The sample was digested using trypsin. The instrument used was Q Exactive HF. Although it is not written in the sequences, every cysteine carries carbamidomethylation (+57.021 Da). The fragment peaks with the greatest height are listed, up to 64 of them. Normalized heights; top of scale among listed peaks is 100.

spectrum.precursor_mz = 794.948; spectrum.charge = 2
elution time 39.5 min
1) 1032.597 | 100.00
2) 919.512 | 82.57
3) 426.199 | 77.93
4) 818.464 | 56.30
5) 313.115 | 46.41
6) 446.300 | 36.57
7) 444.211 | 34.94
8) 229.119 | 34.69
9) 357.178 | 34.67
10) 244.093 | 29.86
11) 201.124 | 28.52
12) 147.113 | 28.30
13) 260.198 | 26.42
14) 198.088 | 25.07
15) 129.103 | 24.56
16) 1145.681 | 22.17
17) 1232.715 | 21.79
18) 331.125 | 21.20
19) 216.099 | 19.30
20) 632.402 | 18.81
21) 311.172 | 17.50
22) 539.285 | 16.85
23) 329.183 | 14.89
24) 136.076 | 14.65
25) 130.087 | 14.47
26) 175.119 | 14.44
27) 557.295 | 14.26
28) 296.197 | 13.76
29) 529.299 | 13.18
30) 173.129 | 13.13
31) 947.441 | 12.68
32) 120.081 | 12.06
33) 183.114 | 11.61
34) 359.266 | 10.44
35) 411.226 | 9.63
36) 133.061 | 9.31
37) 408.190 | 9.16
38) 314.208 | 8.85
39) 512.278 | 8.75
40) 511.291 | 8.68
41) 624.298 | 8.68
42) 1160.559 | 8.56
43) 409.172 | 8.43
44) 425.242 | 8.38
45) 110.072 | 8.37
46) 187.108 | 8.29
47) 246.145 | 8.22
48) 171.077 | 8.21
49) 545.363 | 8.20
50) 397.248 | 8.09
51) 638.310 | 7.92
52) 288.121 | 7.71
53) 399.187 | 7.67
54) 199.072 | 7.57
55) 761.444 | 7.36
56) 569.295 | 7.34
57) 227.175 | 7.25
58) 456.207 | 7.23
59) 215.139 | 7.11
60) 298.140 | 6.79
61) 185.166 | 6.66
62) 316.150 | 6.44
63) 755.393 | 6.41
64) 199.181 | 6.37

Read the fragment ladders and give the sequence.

With m/z 794.948 and charge 2+, the precursor has a neutral mass of 1587.881 Da.

We read the y series from the C-terminus, starting from water plus a proton (19.018):
y1 147.113: +128.095 = K
y2 260.198: +113.085 = L/I
y3 359.266: +99.068 = V
y4 446.300: +87.034 = S
y5 545.363: +99.063 = V
y6 632.402: +87.039 = S
y7 761.444: +129.042 = E
y8 818.464: +57.020 = G
y9 919.512: +101.048 = T
y10 1032.597: +113.085 = L/I
y11 1145.681: +113.084 = L/I
y12 1232.715: +87.034 = S
The last y ion falls 356.17 short of MH+, which corresponds to an open gap

b ions: N-terminus first, starting mass one proton (1.007):
b2 229.119: +228.112 = maybe D + L/I, or E + V, or M + P; order not shown
b3 357.178: +128.059 = Q
b4 444.211: +87.033 = S
b5 557.295: +113.084 = L/I

Partial sequence: <228.112>QSLLTGESVSVLK. L stands for leucine or isoleucine, which have the same mass.

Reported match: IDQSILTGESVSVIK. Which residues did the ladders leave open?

The gap of 228.112 is ID, calculated 228.111.
The peptide's calculated mass is 1587.872 Da.

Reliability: high, 99%
Ions assigned: 129.10: y1-H2O | 130.09: y1-NH3 | 147.11: y1 | 187.11: internal SV | 198.09: internal QS-H2O | 199.18: internal IL-CO | 201.12: a2 | 215.14: internal LT | 216.10: internal QS | 227.18: internal IL | 229.12: b2 | 244.09: internal DQ | 260.20: y2 | 288.12: internal TGE | 296.20: internal SIL-H2O | 298.14: internal ESV-H2O | 313.12: internal DQS-H2O | 314.21: internal SIL | 316.15: internal ESV | 329.18: a3 | 331.13: internal DQS | 357.18: b3 | 359.27: y3 | 426.20: b4-H2O | 444.21: b4 | 446.30: y4 | 529.30: a5 | 539.29: b5-H2O | 545.36: y5 | 557.30: b5 | 632.40: y6 | 761.44: y7 | 818.46: y8 | 919.51: y9 | 1032.60: y10 | 1145.68: y11 | 1232.72: y12